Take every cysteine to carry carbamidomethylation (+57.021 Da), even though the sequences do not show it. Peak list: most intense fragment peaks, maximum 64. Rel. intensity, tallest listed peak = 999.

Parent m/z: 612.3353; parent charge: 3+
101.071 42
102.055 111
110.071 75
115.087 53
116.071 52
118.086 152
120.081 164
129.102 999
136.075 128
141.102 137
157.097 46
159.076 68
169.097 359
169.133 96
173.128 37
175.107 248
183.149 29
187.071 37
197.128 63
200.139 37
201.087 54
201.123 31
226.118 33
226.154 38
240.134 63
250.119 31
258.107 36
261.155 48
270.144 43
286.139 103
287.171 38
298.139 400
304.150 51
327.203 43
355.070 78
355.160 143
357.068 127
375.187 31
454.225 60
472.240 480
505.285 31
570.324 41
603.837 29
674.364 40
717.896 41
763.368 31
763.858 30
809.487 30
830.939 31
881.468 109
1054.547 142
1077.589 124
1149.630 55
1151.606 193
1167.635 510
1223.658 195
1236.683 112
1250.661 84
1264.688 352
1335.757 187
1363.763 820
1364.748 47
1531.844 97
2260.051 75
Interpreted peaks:
y1 +V: 118.086
y2 +G: 175.107
y3 +E: 304.150
y4 +A: 375.187
y5 +P: 472.240
b2 +SA: 159.076
b3 +K: 287.171
b11: 1054.547
b12 +L: 1167.635
b13 +P: 1264.688
b14 +V: 1363.763
b16 +PA: 1531.844
y2-H2O: 157.097
y3-H2O: 286.139
y5-H2O: 454.225
b3-NH3: 270.144
b12-H2O: 1149.630
a14: 1335.757
internal-PAA: 240.134
internal-AEG: 258.107
internal-PAE: 298.139
internal-KPT: 327.203
internal-PAEG: 355.160
immonium E: 102.055
Top hit: SAKPTKPAASDLPVPAEGV (99%)
Mods: none
Elemental formula: C81H135N21O27
Precursor error: +0.2 ppm
Bond coverage: 10 of 18
Observed mass: 1833.984 Da
Stretches of unproven order: S1-A2, P4-D11

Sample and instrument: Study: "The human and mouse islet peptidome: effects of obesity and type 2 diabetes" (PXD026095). The study covers Homo sapiens and Mus musculus. Was there a digestion step? No, the peptides were measured without protease treatment. The mass spectrometer used for acquisition was Q Exactive.